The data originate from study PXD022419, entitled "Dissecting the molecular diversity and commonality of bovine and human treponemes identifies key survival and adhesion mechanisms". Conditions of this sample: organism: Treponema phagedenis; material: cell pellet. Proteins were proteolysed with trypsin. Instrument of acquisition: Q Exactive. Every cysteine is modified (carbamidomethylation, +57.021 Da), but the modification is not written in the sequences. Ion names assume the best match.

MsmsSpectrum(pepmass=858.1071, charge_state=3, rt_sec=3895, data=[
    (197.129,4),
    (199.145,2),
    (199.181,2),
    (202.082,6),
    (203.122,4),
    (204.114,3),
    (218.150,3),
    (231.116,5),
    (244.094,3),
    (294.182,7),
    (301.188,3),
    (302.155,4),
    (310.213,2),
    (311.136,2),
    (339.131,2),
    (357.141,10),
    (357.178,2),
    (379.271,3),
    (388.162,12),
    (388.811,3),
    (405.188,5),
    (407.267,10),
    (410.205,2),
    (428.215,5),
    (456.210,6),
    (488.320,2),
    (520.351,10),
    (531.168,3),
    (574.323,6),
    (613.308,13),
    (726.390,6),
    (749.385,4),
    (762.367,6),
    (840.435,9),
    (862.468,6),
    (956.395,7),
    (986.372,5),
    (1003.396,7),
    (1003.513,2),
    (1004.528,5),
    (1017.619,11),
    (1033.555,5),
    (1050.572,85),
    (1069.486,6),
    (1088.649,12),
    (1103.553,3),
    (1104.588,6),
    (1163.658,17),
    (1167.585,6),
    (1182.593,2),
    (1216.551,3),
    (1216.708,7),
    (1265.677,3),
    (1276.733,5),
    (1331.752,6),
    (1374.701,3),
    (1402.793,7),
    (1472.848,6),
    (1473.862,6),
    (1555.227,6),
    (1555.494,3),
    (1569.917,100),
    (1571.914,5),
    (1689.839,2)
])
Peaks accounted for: y6 = 613.31, y7 +I = 726.39, y8 +N = 840.44, y10 +PL = 1050.57, y11 +I = 1163.66, y12 +I = 1276.73, y14 +PV = 1472.85, y15 +P = 1569.92, b2 +SN = 202.08, b3 +W = 388.16, b9 = 1003.40, y10-NH3 = 1033.56, b4-NH3 = 531.17, b9-NH3 = 986.37, internal VP = 197.13, internal VPP = 294.18, internal PVI = 310.21, internal PGSD = 357.14, internal PPVI = 407.27, internal PGSDV = 456.21, internal PPVII = 520.35, y14 iso1 = 1473.86
Leading candidate: SNWCPGSDVPPVIIPLNIGSGQHK
Reliability: highly likely, 90%
Elemental formula: C114H178N32O34S | Theoretical neutral mass: 2571.2904 Da | Matched intensity: 65% | Protein match: Peptide-N-glycosidase F domain protein (TPHV1_70094, A0A0B7H2N5) | Location: 357-380 | Measured neutral mass: 2571.299 Da | Residues whose order the peaks leave open: S1-N2, C4-V9, P11-V12, P15-L16, G19-K24